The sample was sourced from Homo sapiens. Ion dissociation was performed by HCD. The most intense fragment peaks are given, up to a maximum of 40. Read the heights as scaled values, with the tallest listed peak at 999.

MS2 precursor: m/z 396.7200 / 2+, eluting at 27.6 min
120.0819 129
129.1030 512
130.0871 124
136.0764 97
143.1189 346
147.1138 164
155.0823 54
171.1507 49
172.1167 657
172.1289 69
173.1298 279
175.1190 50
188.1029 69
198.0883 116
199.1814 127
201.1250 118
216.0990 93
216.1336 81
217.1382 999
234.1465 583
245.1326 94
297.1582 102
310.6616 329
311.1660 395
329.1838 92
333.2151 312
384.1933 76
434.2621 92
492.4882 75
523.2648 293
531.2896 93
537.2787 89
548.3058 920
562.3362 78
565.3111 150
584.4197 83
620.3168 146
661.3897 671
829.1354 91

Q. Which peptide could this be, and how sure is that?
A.
1) MLNTVSK (prob. 0.99)

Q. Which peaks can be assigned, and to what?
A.
y(1)-H2O+ 129.1030
y(1)-NH3+ 130.0871
y(1)+ 147.1138
TV-CO internal 173.1298
NT-CO internal 188.1029
NT-H2O internal 198.0883
TV internal 201.1250
NT internal 216.0990
y(2)-H2O+ 216.1336
a(2)+ 217.1382
y(2)+ 234.1465
b(2)+ 245.1326
LNT internal 329.1838
y(3)+ 333.2151
y(4)+ 434.2621
y(5)+ 548.3058
y(6)+ 661.3897

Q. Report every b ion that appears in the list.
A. b2.

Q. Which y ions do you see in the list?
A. y1, y2, y3, y4, y5 and y6.

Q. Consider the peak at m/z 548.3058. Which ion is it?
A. Ion y(5)+ is the peak at m/z 548.3058: the last 5 residues (NTVSK), charge 1+.